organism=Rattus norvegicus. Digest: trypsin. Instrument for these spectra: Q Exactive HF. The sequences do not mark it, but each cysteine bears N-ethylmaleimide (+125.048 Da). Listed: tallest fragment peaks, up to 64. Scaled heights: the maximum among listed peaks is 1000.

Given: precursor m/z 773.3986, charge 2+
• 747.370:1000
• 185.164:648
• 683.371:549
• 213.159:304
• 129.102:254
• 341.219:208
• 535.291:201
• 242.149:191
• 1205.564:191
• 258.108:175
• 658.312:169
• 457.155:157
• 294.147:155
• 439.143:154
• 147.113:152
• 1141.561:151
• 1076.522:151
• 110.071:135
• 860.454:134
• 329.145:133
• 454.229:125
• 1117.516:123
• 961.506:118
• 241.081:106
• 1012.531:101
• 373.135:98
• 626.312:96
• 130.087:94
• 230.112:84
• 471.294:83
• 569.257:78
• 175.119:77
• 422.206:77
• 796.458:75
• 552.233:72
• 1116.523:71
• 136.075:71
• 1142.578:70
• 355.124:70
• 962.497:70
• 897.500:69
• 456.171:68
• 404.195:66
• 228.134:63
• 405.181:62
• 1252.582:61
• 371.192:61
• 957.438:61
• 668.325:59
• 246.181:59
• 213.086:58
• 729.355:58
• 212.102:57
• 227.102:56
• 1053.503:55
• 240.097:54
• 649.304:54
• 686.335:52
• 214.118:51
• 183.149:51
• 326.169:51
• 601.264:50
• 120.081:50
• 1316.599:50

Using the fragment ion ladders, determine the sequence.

The precursor at m/z 773.3986, charge 2+, has a neutral mass of 1544.783 Da.

The y ions, taken from the C-terminus, build up from water plus a proton (19.018):
y1 147.113: +128.095 = K
y2 294.147: +147.034 = M(+15.99)
y3 422.206: +128.059 = Q
y4 535.291: +113.085 = L/I
y6 747.370: +212.079 = a gap, perhaps D + P
y7 860.454: +113.084 = L/I
y8 961.506: +101.052 = T
y9 1076.522: +115.016 = D
y10 1205.564: +129.042 = E
Interval from the last y ion to the full peptide (MH+): 340.23 = an unread stretch

b series | from N-terminus | start H+ (1.007):
b2 213.159: +212.152 = a gap, perhaps L/I + V
b3 341.219: +128.060 = Q
b(n) 686.335: +345.116 = an unread stretch

Reading, N- to C-terminus: (212.152 Da)QEDTL(212.079 Da)LQM[Oxidation]K (unresolved stretches are given as masses). L is written for L/I.

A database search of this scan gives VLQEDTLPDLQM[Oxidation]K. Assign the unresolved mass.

212.152 = VL (calculated 212.152)
212.079 = PD (calculated 212.080)
Total: 1544.776 Da calculated, 1544.783 Da from the precursor.

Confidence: 0.99
What each peak is:
147.113	y1
294.147	y2
422.206	y3
535.291	y4
747.370	y6
860.454	y7
961.506	y8
1076.522	y9
1205.564	y10
213.159	b2
341.219	b3
686.335	b6
129.102	y1-H2O
130.087	y1-NH3
404.195	y3-H2O
405.181	y3-NH3
471.294	y4-CH4SO
683.371	y6-CH4SO
729.355	y6-H2O
796.458	y7-CH4SO
897.500	y8-CH4SO
1012.531	y9-CH4SO
1316.599	y11-NH3
658.312	y11-H2O²⁺
668.325	b6-H2O
185.164	a2
213.086	int(PD)
230.112	int(QE-CO)
240.097	int(QE-H2O)
242.149	int(LQ)
258.108	int(QE)
326.169	int(LPD)
355.124	int(QED-H2O)
371.192	int(LQE)
373.135	int(QED)
454.229	int(PDLQ)
601.264	int(PDLQM[Oxidation])